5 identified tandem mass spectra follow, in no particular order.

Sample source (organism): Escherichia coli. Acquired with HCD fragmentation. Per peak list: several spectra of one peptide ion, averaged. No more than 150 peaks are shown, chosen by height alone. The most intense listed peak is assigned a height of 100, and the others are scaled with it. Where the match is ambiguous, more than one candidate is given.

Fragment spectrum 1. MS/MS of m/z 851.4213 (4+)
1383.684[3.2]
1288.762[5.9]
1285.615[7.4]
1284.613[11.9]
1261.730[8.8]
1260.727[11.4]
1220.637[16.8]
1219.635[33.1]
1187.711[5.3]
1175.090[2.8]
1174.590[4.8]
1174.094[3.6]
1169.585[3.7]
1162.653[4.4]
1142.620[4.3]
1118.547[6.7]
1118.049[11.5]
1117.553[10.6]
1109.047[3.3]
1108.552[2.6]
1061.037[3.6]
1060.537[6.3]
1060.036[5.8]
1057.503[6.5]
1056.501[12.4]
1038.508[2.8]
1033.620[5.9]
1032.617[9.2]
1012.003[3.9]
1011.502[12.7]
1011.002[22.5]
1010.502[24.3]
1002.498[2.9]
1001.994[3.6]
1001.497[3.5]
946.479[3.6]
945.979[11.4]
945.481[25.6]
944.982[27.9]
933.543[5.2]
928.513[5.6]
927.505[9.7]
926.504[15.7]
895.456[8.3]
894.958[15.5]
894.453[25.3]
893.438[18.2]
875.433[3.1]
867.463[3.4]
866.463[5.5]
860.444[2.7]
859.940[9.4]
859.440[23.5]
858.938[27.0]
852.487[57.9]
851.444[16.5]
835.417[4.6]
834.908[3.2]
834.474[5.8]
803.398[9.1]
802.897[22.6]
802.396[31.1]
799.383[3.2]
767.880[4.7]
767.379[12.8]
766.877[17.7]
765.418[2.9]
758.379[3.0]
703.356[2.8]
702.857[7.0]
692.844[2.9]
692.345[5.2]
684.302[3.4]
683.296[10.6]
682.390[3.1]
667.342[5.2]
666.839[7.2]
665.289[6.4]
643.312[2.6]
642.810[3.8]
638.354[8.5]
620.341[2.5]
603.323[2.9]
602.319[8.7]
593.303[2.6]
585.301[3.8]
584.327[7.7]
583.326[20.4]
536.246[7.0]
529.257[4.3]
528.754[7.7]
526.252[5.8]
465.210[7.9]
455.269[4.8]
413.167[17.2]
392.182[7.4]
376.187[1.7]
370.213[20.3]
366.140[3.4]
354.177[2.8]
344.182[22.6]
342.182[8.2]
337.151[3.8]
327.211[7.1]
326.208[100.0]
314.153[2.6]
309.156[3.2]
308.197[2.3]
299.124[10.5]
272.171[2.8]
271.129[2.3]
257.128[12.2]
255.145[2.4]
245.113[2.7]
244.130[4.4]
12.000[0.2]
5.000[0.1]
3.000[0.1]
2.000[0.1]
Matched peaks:
y(2) +PR 272.171
y(10) 2+ 593.303
y(11) 2+ +F 666.839
y(13) 2+ +EA 766.877
y(14) 2+ +A 802.396
y(15) 2+ +L 858.938
y(16) 2+ +A 894.453
y(17) 2+ +T 944.982
y(18) 2+ +M 1010.502
y(19) 2+ +V 1060.036
y(20) 2+ +D 1117.553
y(21) 2+ +L 1174.094
b(7) 683.296
b(9) +PL 893.438
b(10) +Y 1056.501
b(11) +L 1169.585
b(12) +D 1284.613
b(13) +V 1383.684
y(2)-NH3 255.145
y(18)-H2O 2+ 1001.497
y(20)-H2O 2+ 1108.552
b(4)-H2O 337.151
b(5)-H2O 465.210
b(6)-H2O 536.246
b(7)-H2O 665.289
b(9)-H2O 875.433
int(GAQ) 257.128
int(ETL) 344.182
int(PGAQ) 354.177
int(YLD) 392.182
int(PLYLD) 602.319
int(PLYLD) isotope 603.323
y(11) 2+ isotope 667.342
b(7) isotope 684.302
y(13) 2+ isotope 767.379
y(13) 2+ 2nd isotope 767.880
y(14) 2+ isotope 802.897
y(14) 2+ 2nd isotope 803.398
y(15) 2+ isotope 859.440
y(15) 2+ 2nd isotope 859.940
y(15) 2+ 3rd isotope 860.444
y(16) 2+ isotope 894.958
y(16) 2+ 2nd isotope 895.456
y(17) 2+ isotope 945.481
y(17) 2+ 2nd isotope 945.979
y(17) 2+ 3rd isotope 946.479
y(18)-H2O 2+ isotope 1001.994
y(18)-H2O 2+ 2nd isotope 1002.498
y(18) 2+ isotope 1011.002
y(18) 2+ 2nd isotope 1011.502
y(18) 2+ 3rd isotope 1012.003
b(10) isotope 1057.503
y(19) 2+ isotope 1060.537
y(19) 2+ 2nd isotope 1061.037
y(20)-H2O 2+ isotope 1109.047
y(20) 2+ isotope 1118.049
y(20) 2+ 2nd isotope 1118.547
y(21) 2+ isotope 1174.590
y(21) 2+ 2nd isotope 1175.090
b(12) isotope 1285.615
ID: EPGAQAEPLYLDVMTALAEAFNNGERETLPR, probability 0.90
Molecular formula: C148H232N40O50S
Species: Escherichia coli

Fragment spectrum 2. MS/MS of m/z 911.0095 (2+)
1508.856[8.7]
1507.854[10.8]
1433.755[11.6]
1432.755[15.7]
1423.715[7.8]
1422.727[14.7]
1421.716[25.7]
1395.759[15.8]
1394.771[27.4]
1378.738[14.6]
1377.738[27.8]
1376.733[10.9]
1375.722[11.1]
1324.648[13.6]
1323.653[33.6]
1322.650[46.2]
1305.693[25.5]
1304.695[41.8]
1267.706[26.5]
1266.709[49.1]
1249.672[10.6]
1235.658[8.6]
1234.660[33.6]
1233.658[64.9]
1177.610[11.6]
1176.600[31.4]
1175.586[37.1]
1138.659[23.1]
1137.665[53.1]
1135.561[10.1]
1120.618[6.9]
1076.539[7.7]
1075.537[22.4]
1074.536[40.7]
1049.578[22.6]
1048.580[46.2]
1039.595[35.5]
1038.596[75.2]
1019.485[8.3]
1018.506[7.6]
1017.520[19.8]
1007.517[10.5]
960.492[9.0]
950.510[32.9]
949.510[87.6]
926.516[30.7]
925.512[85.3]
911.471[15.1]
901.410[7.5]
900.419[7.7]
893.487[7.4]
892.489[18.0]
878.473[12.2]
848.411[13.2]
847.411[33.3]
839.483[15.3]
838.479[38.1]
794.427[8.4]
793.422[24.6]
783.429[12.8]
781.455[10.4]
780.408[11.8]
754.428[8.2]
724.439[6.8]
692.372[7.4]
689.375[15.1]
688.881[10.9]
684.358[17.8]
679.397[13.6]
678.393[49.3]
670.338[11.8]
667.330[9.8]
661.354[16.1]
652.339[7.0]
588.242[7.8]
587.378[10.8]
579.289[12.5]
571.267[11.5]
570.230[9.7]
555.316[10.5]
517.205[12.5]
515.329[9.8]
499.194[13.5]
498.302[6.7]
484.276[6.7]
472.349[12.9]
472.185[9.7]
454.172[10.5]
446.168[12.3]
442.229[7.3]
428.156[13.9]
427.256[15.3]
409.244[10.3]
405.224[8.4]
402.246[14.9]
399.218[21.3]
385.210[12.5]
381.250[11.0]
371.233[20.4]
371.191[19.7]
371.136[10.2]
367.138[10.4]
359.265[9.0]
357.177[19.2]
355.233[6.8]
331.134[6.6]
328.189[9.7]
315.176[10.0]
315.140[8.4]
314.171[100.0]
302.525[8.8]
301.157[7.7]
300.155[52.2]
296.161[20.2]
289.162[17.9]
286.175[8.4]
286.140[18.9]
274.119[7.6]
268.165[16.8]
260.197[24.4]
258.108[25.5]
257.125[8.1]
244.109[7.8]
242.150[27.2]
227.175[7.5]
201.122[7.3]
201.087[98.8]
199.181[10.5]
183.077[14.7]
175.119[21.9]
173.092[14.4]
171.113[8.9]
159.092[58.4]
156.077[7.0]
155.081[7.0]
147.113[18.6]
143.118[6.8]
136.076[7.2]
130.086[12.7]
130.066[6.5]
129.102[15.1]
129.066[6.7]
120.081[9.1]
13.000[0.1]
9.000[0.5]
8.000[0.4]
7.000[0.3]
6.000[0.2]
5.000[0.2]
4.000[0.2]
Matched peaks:
y(1) +K 147.113
y(2) +L 260.197
y(3) +V 359.265
y(4) +L 472.349
y(5) +D 587.378
y(6) +H 724.439
y(7) +G 781.455
y(8) +G 838.479
y(9) +S 925.512
y(10) +I 1038.596
y(11) +V 1137.665
y(12) +E 1266.709
y(13) +Q 1394.771
y(14) +I 1507.854
y(14) 2+ 754.428
b(2) +EA 201.087
b(3) +I 314.171
b(4) +I 427.256
b(5) +Q 555.316
b(6) +E 684.358
b(7) +V 783.429
y(1)-H2O 129.102
y(1)-NH3 130.086
y(12)-NH3 1249.672
y(13)-NH3 1377.738
y(13)-H2O 2+ 688.881
y(13)-NH3 2+ 689.375
b(2)-H2O 183.077
b(3)-H2O 296.161
b(4)-H2O 409.244
b(6)-NH3 667.330
a(2) 173.092
a(3) 286.175
int(DLV) 328.189
int(IIQ) 355.233
int(QEV) 357.177
int(GGHD) 367.138
int(IQE) 371.191
int(IIQE) 484.276
b(3) isotope 315.176
y(8) isotope 839.483
y(9) isotope 926.516
y(10) isotope 1039.595
y(11) isotope 1138.659
y(12) isotope 1267.706
y(13)-NH3 isotope 1378.738
y(13) isotope 1395.759
y(14) isotope 1508.856
ID: EAIIQEVISGGHDLVLK, probability 0.99
Molecular formula: C81H137N21O26
Species: Escherichia coli

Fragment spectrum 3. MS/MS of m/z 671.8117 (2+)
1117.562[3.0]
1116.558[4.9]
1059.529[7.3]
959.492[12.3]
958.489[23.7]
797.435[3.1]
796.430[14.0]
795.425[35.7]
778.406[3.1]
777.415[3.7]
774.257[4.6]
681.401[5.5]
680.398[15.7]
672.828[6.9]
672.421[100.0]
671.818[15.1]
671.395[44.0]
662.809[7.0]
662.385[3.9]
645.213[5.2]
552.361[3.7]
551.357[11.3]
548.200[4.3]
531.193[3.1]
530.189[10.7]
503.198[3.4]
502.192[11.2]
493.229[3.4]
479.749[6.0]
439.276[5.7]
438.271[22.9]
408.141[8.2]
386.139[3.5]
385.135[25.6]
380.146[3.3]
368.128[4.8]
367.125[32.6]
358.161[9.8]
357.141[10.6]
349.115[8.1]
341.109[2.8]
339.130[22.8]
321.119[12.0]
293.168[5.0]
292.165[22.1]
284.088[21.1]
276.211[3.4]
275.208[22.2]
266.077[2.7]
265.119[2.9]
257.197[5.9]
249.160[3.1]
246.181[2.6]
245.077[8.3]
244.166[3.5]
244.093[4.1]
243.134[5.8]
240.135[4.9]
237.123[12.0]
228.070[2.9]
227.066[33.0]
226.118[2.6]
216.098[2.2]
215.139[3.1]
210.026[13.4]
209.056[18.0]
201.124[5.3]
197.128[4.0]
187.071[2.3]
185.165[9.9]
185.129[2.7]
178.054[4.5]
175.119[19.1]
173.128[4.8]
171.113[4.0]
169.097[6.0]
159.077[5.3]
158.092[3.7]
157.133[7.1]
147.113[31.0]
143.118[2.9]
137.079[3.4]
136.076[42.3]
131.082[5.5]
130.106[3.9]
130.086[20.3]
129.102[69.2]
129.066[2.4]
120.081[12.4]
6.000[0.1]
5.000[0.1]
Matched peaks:
y(1) +K 147.113
y(2) +K 275.208
y(3) +Y 438.271
y(4) +I 551.357
y(5) +E 680.398
y(6) +N(+0.98) 795.425
y(7) +Y 958.489
y(7) 2+ 479.749
y(8) +T 1059.529
y(9) +G 1116.558
b(2) +E(-18.01)N(+0.98) 227.066
b(3) +G 284.088
b(4) +T 385.135
b(5) +Y 548.200
y(1)-H2O 129.102
y(1)-NH3 130.086
y(2)-H2O 257.197
y(5)-H2O 662.385
y(6)-H2O 777.415
y(6)-NH3 778.406
b(2)-H2O 209.056
b(3)-H2O 266.077
b(4)-H2O 367.125
b(5)-H2O 530.189
b(6)-H2O 645.213
b(7)-H2O 774.257
a(4) 357.141
parent-H2O 2+ 662.809
parent 2+ 671.818
int(GT-CO) 131.082
int(GT) 159.077
int(EI-CO) 215.139
int(TY-CO) 237.123
int(EI) 243.134
int(N(+0.98)E) 245.077
int(TY) 265.119
int(YK) 292.165
int(N(+0.98)EI) 358.161
int(TYN(+0.98)) 380.146
int(YN(+0.98)E) 408.141
imm Y 136.076
y(1)-H2O isotope 130.106
imm Y isotope 137.079
b(2) isotope 228.070
y(2) isotope 276.211
int(YK) isotope 293.168
b(4)-H2O isotope 368.128
b(4) isotope 386.139
y(3) isotope 439.276
b(5)-H2O isotope 531.193
y(4) isotope 552.361
y(5) isotope 681.401
y(6) isotope 796.430
y(6) 2nd isotope 797.435
y(7) isotope 959.492
y(9) isotope 1117.562
ID: E(-18.01)N(+0.98)GTYN(+0.98)EIYKK, probability 0.99
Molecular formula: C60H87N13O22
Species: Escherichia coli

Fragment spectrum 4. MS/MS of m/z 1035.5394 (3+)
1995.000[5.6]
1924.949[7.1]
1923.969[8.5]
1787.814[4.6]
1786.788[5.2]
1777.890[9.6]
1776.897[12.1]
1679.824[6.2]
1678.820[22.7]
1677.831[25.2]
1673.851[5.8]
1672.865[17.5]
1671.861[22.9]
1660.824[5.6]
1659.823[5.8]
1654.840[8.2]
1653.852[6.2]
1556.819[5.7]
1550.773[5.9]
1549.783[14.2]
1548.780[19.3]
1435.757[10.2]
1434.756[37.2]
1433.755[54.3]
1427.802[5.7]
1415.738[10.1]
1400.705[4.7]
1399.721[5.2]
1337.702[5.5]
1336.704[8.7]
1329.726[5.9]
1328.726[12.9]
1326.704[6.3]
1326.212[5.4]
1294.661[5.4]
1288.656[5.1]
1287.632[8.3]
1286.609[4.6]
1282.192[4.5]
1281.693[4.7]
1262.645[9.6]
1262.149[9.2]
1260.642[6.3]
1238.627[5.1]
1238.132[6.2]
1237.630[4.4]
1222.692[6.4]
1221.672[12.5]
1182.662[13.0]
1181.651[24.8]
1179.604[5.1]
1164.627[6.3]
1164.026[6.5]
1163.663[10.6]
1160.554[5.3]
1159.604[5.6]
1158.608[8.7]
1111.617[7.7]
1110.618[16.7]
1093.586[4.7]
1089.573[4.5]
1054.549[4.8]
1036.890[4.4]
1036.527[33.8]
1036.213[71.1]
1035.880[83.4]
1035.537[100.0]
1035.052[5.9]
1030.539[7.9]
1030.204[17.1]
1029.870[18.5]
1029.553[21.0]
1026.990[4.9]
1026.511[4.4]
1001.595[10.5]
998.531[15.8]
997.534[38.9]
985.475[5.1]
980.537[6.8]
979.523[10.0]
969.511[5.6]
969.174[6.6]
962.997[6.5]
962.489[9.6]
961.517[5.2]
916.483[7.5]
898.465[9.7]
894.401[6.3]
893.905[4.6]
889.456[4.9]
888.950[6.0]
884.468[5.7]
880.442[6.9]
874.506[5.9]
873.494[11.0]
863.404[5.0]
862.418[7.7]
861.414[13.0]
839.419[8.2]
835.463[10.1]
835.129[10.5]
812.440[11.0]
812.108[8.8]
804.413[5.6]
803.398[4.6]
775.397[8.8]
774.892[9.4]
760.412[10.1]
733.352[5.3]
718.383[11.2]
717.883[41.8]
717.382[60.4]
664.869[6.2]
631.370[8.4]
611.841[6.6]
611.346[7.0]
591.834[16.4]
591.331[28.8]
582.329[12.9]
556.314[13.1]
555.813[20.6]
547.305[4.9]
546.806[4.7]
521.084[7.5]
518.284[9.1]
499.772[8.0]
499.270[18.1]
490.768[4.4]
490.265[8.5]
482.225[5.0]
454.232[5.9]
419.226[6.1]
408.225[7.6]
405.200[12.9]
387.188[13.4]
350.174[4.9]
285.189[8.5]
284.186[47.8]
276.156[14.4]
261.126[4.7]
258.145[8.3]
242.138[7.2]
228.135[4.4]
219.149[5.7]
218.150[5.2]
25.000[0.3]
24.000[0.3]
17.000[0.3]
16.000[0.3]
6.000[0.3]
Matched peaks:
y(2) +EK 276.156
y(3) +E 405.200
y(4) +I 518.284
y(5) +L 631.370
y(6) +E 760.412
y(7) +I 873.494
y(8) +K 1001.595
y(10) +GY 1221.672
y(10) 2+ 611.346
y(11) +D 1336.704
y(12) +P 1433.755
y(12) 2+ 717.382
y(13) +D 1548.780
y(13) 2+ 774.892
y(14) +E 1677.831
y(14) 2+ 839.419
y(15) +V 1776.897
y(15) 2+ 888.950
y(16) +F 1923.969
y(16) 2+ 962.489
y(17) +A 1995.000
y(18) 2+ +I 1054.549
y(23) 2+ 1262.149
y(24) 2+ +K 1326.212
b(5) 454.232
b(6) +K 582.329
b(10) 898.465
b(11) +V 997.534
b(11) 2+ 499.270
b(12) +I 1110.618
b(12) 2+ 555.813
b(13) +A 1181.651
b(13) 2+ 591.331
b(14) +F 1328.726
b(14) 2+ 664.869
b(15) +V 1427.802
b(16) +E 1556.819
b(17) +D 1671.861
b(24) 2+ 1237.630
y(2)-H2O 258.145
y(3)-H2O 387.188
y(12)-H2O 1415.738
y(14)-H2O 1659.823
b(11)-H2O 979.523
b(11)-H2O 2+ 490.265
b(12)-NH3 1093.586
b(12)-H2O 2+ 546.806
b(12)-NH3 2+ 547.305
b(17)-H2O 1653.852
b(17)-NH3 1654.840
parent-H2O 3+ 1029.553
parent-NH3 3+ 1029.870
parent 3+ 1035.537
int(VKG) 285.189
b(11)-H2O 2+ isotope 490.768
b(11) 2+ isotope 499.772
b(12) 2+ isotope 556.314
b(13) 2+ isotope 591.834
y(10) 2+ isotope 611.841
y(12) 2+ isotope 717.883
y(12) 2+ 2nd isotope 718.383
y(13) 2+ isotope 775.397
y(7) isotope 874.506
y(15) 2+ isotope 889.456
y(16) 2+ isotope 962.997
b(11)-H2O isotope 980.537
b(11) isotope 998.531
parent-NH3 3+ isotope 1030.204
parent-NH3 3+ 2nd isotope 1030.539
parent 3+ isotope 1035.880
parent 3+ 2nd isotope 1036.213
b(12) isotope 1111.617
b(13) isotope 1182.662
y(10) isotope 1222.692
b(24) 2+ isotope 1238.132
b(24) 2+ 2nd isotope 1238.627
y(23) 2+ isotope 1262.645
y(24) 2+ isotope 1326.704
b(14) isotope 1329.726
y(11) isotope 1337.702
y(12) isotope 1434.756
y(12) 2nd isotope 1435.757
y(13) isotope 1549.783
y(13) 2nd isotope 1550.773
y(14)-H2O isotope 1660.824
b(17) isotope 1672.865
b(17) 2nd isotope 1673.851
y(14) isotope 1678.820
y(14) 2nd isotope 1679.824
y(15) isotope 1777.890
y(16) isotope 1924.949
ID: EAGPVKGGTTVIAFVEDPDGYKIELIEEK, probability 0.99
Molecular formula: C140H222N32O47
Species: Escherichia coli

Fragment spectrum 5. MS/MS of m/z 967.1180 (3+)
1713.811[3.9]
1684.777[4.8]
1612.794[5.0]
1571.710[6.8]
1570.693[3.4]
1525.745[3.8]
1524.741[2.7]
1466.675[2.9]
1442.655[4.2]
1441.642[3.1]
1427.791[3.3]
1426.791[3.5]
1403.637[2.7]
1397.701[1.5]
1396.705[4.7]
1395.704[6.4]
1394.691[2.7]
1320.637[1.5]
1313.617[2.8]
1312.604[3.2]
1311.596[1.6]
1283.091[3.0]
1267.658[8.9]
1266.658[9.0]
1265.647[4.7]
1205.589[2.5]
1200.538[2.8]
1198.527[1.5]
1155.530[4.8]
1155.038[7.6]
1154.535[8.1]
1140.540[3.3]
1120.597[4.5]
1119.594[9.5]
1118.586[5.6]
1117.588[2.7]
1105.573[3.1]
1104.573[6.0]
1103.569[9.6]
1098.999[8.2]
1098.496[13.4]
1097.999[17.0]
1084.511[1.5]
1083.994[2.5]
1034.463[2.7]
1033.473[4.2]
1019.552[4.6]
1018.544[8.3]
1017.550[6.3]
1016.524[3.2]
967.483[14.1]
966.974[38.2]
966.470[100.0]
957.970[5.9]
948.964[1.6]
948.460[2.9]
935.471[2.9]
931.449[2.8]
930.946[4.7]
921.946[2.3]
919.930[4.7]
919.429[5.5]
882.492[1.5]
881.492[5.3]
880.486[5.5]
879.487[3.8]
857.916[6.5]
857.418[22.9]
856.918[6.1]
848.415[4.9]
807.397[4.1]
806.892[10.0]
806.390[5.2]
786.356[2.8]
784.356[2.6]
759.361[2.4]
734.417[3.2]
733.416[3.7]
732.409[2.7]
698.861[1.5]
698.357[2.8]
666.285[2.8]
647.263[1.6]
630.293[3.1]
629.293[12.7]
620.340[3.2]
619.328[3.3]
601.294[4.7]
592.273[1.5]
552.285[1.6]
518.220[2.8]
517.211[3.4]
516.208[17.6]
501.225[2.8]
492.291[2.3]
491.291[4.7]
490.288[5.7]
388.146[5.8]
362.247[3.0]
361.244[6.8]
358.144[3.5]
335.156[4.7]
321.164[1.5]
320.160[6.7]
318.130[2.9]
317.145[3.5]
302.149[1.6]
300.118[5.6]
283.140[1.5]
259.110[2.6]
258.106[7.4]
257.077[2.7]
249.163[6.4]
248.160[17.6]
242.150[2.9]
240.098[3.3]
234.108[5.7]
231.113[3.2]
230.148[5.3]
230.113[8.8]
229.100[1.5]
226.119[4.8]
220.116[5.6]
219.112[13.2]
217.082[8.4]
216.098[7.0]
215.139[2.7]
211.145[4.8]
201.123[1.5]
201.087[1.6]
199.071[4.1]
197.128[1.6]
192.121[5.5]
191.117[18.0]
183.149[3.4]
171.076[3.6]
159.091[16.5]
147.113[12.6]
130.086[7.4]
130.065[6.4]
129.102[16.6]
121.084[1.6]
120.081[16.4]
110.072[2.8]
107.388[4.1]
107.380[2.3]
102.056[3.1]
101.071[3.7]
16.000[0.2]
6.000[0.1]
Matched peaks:
y(2) +QS 234.108
y(3) +T 335.156
y(5) +WA 592.273
b(3) +E(-18.01)FE 388.146
b(4) +Q 516.208
b(5) +I 629.293
b(15) 2+ 919.429
b(17) 2+ +PM 1033.473
b(18) 2+ +E 1097.999
b(19) 2+ +I 1154.535
b(21) 2+ +WA 1283.091
y(2)-H2O 216.098
y(2)-NH3 217.082
y(3)-H2O 317.145
y(3)-NH3 318.130
y(22)-NH3 2+ 1312.604
a(2) 231.113
a(5) 601.294
int(PME) 358.144
imm Q 101.071
imm E 102.056
imm H 110.072
imm F 120.081
imm W 159.091
imm F isotope 121.084
b(4) isotope 517.211
b(5) isotope 630.293
b(15) 2+ isotope 919.930
b(18) 2+ isotope 1098.496
b(18) 2+ 2nd isotope 1098.999
b(19) 2+ isotope 1155.038
b(19) 2+ 2nd isotope 1155.530
ID: E(-18.01)FEQIYPKPGWVEHDPMEIWATQS, probability 0.90
Molecular formula: C135H187N31O39S
Species: Escherichia coli